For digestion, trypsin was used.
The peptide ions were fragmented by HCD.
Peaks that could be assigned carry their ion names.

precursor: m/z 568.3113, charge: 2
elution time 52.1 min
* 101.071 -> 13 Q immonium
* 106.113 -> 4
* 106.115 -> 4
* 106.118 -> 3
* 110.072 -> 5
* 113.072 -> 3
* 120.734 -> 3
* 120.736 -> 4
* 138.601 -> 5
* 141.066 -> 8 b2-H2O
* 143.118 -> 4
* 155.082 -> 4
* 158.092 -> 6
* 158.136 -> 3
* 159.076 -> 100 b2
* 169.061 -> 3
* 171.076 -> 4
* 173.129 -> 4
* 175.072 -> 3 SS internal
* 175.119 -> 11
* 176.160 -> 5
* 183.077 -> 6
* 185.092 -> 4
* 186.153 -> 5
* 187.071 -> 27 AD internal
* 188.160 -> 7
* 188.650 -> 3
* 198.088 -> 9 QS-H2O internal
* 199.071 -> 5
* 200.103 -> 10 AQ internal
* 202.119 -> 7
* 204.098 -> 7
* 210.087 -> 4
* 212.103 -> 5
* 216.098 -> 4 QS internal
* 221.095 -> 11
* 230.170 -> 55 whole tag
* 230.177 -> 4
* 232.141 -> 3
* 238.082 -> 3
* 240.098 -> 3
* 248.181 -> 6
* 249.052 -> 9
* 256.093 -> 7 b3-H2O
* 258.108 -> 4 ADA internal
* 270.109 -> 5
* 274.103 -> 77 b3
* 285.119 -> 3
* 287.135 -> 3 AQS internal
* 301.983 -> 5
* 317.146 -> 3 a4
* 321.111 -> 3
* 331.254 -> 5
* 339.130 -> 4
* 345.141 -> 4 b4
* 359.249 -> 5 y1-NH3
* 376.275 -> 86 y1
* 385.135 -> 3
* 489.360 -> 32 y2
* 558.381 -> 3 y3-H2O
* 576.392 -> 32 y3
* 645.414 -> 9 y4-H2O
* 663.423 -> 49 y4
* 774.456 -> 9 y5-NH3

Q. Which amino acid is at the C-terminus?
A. The residue is lysine (K).

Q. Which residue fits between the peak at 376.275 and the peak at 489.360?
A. The difference is 113.085, which corresponds to leucine or isoleucine (L/I), residue mass 113.084.

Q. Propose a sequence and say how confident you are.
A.
* SADAQSSLK[TMT6plex] | 99%

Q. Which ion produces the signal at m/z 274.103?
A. The ion observed at m/z 274.103 is b3. It represents the first 3 residues (SAD), charge 1+.

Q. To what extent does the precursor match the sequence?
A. m/z calculated: 568.3115. Resulting error: -0.3 ppm.

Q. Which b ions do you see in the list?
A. b2, b3 and b4.

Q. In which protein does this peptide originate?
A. Negative elongation factor A (Nelf-A, Q86NP2), residues 185 to 193.